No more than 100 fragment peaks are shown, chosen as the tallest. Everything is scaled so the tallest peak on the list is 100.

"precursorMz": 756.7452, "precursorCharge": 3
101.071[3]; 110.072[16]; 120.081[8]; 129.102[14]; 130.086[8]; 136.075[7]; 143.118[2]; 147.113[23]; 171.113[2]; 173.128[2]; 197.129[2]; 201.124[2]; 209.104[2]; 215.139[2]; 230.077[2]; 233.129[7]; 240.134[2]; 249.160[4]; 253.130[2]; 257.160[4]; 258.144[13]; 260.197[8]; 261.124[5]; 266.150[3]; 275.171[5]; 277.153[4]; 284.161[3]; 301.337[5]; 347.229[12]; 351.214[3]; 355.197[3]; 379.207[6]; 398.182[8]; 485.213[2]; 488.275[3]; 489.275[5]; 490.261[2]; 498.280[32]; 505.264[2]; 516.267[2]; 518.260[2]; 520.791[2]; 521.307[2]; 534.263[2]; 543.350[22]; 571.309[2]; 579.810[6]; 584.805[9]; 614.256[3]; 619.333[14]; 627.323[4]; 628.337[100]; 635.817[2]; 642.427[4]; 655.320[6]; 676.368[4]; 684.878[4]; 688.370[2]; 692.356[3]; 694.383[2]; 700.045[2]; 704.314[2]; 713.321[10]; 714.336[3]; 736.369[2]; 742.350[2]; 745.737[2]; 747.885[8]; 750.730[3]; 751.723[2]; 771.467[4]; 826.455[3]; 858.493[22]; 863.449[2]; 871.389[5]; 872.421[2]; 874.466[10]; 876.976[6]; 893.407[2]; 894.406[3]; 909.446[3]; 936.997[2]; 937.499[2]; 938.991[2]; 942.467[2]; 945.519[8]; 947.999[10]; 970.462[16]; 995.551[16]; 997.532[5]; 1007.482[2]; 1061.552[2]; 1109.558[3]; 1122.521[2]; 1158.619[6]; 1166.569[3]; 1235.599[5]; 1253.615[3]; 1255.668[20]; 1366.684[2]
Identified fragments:
147.113,y1
275.171,y2
521.307,y4
826.455,y15++
876.976,y16++
945.519,y17++
676.368,y18+++
700.045,y19+++
171.113,b2
379.207,b4
516.267,b5
688.370,b13++
874.466,b17++
947.999,b18++
997.532,b19++
1061.552,b20++
129.102,y1-H2O
130.086,y1-NH3
257.160,y2-H2O
258.144,y2-NH3
936.997,y17-NH3++
938.991,b18-H2O++
143.118,a2
351.214,a4
488.275,a5
750.730,precursor-H2O+++
101.071,Q immonium
110.072,H immonium
120.081,F immonium
937.499,y17-NH3++ 13C
Top hit: AVAHHTTAAFIRVVGSEFVQK
Reliability: good, 90%
Formula: C103H162N30O28
Theoretical neutral mass: 2267.2175 Da
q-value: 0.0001
Protein match: 26S proteasome regulatory subunit 6B (Psmc4, P54775)
Residues: 218-238
Neutral mass: 2267.214 Da
Stretches of unproven order: A1-V2, T7-V13, V14-E17

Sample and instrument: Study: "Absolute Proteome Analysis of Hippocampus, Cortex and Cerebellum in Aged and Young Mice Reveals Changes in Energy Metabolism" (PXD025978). The biological material was derived from Mus musculus. Experimental condition: strain: C57BL/10J; extract: SDS lysate, MED FASP LysC and trypsin digest. The protease here was trypsin. Mass spectrometer: Q Exactive HF. Fragmentation method: HCD.